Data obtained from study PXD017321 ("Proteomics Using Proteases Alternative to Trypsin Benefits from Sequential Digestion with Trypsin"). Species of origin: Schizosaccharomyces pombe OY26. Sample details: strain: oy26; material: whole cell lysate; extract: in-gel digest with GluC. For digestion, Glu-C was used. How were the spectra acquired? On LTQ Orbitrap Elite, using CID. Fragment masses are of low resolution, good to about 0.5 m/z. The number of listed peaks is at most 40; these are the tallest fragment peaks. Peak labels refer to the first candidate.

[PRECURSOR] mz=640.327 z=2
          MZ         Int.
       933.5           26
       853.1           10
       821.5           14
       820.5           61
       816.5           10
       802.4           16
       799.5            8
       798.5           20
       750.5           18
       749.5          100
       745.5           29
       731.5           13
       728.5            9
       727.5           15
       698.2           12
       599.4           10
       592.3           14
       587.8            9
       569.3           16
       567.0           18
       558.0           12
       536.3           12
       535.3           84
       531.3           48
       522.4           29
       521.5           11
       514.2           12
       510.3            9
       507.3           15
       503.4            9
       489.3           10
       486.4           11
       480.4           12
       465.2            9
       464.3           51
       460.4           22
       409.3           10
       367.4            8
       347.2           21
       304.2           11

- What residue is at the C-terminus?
  Glutamate, symbol E.

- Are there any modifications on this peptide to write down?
  Yes, specifically carbamidomethylation on C9.

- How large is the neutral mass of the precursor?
  The m/z less the proton mass (1.00728), all multiplied by 2, is 1278.639 Da.

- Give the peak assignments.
  304.2 (y(2) +RE), 464.3 (y(3) +C(cam)), 535.3 (y(4) +A), 749.5 (y(6) +LT), 820.5 (y(7) +A), 933.5 (y(8) +L), 347.2 (b(3) +AFQ), 460.4 (b(4) +L), 531.3 (b(5) +A), 745.5 (b(7) +LT), 816.5 (b(8) +A), 731.5 (y(6)-H2O), 802.4 (y(7)-H2O), 727.5 (b(7)-H2O), 798.5 (b(8)-H2O), 465.2 (y(3) isotope), 536.3 (y(4) isotope), 750.5 (y(6) isotope), 821.5 (y(7) isotope)

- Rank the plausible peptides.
  1. AFQLALTAC(cam)RE: 99%

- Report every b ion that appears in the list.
  b3, b4, b5, b7 and b8.